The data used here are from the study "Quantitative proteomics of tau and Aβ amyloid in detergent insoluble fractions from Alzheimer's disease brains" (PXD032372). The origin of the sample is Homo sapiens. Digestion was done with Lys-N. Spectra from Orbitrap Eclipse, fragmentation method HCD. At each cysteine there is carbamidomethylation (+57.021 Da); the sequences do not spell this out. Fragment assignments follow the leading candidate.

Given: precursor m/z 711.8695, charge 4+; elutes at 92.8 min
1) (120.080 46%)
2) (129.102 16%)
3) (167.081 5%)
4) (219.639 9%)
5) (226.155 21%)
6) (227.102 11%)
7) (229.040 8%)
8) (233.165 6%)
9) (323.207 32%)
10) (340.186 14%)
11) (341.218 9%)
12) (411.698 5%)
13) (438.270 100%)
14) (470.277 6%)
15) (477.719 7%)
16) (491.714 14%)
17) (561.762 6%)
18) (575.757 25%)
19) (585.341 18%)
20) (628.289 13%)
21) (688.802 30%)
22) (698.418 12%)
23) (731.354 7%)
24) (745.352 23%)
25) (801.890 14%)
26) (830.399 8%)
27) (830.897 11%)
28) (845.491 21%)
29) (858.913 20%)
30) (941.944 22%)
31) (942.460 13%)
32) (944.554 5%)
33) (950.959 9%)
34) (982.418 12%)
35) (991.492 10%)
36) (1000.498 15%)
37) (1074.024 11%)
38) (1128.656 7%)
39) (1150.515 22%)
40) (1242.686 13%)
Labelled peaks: 341.218: y3; 438.270: y4; 219.639: y4^2; 585.341: y5; 698.418: y6; 845.491: y7; 944.554: y8; 1128.656: y10; 1242.686: y12; 628.289: b5; 411.698: b7^2; 982.418: b8; 491.714: b8^2; 1150.515: b10; 575.757: b10^2; 688.802: b12^2; 745.352: b13^2; 801.890: b14^2; 830.399: b15^2; 858.913: b16^2; 950.959: b18^2; 1000.498: b19^2; 1074.024: b20^2; 226.155: y2-18; 323.207: y3-18; 941.944: b18-18^2; 991.492: b19-18^2; 227.102: int. PE; 340.186: int. PEL; 470.277: int. FPPK; 120.080: F immonium; 830.897: b15^2+i
Call: KTHTCPPCPAPELLGGPSVFLFPPKP
Est. probability: 0.99
Mods: only the fixed ones
Theoretical neutral mass: 2843.4503 Da
Share of listed intensity explained: 89%
Observed mass: 2843.449 Da
Order not fixed by the main ion series: K1-C5, P9-A10, P11-E12, P17-S18, P24-P26